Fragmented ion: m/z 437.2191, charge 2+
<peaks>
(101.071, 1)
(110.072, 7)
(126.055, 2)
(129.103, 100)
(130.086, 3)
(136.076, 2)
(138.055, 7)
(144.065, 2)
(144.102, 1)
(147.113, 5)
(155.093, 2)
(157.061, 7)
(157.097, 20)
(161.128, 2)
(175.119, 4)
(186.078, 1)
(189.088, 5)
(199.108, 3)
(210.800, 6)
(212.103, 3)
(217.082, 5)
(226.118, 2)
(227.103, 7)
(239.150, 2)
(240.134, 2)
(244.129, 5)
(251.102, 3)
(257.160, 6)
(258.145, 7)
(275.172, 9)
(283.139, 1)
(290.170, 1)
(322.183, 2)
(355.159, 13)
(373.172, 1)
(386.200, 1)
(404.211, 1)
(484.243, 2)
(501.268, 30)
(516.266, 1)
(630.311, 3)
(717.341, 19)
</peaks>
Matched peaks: nothing assigned
Ranking: unassigned
Observed mass: 872.424 Da

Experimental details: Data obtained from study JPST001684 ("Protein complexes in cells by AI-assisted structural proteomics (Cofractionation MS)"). The biological material was derived from Bacillus subtilis subsp. subtilis str. 168. Sample conditions: strain: 168. Proteins were proteolysed with trypsin. Measurements were performed with Q Exactive as the instrument.